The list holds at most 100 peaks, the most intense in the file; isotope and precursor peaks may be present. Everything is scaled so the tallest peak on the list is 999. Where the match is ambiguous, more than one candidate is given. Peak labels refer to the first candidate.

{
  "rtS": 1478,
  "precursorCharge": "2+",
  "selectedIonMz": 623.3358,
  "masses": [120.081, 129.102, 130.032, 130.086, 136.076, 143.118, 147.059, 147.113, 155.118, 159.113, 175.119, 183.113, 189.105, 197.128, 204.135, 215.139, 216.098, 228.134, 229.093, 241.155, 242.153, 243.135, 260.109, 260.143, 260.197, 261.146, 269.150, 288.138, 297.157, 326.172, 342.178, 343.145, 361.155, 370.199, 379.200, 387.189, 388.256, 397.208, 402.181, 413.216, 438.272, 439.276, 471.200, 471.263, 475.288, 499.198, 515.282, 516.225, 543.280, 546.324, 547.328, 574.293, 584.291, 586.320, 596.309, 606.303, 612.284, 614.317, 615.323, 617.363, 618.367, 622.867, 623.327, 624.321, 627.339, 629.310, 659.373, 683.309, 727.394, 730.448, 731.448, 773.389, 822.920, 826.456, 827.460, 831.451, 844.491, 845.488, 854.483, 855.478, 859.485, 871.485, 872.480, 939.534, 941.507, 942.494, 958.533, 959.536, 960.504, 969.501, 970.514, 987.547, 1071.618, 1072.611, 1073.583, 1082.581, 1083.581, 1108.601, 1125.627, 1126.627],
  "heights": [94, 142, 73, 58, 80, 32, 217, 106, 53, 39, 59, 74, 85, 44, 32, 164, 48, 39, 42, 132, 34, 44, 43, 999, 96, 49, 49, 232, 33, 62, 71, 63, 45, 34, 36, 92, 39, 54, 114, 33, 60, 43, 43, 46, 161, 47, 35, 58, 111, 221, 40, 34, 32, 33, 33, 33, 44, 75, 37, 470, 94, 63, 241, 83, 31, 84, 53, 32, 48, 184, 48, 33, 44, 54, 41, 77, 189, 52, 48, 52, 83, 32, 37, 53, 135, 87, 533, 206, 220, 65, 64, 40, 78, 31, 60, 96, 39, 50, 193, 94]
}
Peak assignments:
y1 +K 147.113
y2 +L 260.197
y3 +Q 388.256
y4 +S 475.288
y5 +A 546.324
y6 +A 617.363
y7 +L 730.448
y8 +N 844.491
y9 +N 958.533
y10 +L 1071.618
b2 +C(pam)L 288.138
b3 +N 402.181
b4 +N 516.225
b5 +L 629.310
y1-18 129.102
y1-17 130.086
y9-17 941.507
b4-17 499.198
b5-17 612.284
a1 147.059
a2 260.143
internal-SQ 216.098
internal-LN 228.134
internal-NN 229.093
internal-LNN 342.178
internal-NNLA 413.216
a2+i 261.146
y5+i 547.328
y6+i 618.367
y7+i 731.448
y8+i 845.488
y9+i 959.536
Best hit: C(pam)LNNLAASQLK (prob. 0.90)
Mods: propionamide on C1; Formula: C52H92N16O17S; Theoretical neutral mass: 1244.6547 Da; Precursor error: +1.9 ppm; Matched intensity: 53%; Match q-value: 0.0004; From protein: Peptidyl-prolyl cis-trans isomerase FKBP8 (FKBP8, Q14318); Location: 274-284; Species: Homo sapiens; Neutral mass: 1244.657 Da

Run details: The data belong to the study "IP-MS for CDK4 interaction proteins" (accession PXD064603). The sample is from Homo sapiens. The sample: strain: HEK-293T; material: cells; genotype: Flag-CDK4 overexpression; treatment: anti-Flag immunoprecipitation; time: 48 h after transfection; extract: Flag M2-agarose pull-down, SDS-PAGE. The sample was digested using trypsin. The instrument in this experiment was Orbitrap Fusion Lumos; ions were fragmented by HCD.